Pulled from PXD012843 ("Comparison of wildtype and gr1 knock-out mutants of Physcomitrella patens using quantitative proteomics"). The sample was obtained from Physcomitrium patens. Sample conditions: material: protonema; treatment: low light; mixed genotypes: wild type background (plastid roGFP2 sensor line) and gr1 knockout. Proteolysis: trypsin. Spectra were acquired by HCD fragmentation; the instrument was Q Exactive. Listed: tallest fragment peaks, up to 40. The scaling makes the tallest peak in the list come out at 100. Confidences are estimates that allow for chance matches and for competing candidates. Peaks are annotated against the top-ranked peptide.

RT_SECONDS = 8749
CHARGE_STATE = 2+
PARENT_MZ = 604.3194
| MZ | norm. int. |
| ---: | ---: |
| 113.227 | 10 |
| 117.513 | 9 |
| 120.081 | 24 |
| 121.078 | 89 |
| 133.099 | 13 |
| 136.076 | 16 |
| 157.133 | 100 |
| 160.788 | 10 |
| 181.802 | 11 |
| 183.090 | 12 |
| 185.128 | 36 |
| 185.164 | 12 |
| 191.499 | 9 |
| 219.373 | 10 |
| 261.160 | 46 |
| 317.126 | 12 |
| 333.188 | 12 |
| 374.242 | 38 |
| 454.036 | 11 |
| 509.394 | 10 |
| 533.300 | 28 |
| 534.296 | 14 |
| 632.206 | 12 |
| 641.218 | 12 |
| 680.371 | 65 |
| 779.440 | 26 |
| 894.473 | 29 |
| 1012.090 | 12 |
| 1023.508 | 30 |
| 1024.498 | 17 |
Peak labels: [(157.133, "a2"), (680.371, "y6"), (185.128, "b2"), (1023.508, "y9"), (894.473, "y8"), (533.300, "y5"), (779.440, "y7"), (120.081, "imm F"), (333.188, "y3")]
Matches:
  AIEDVFSITGR (prob. 99%)
Molecular formula: C53H86N14O18
Intensity explained: 48%
Bond coverage: 6 of 10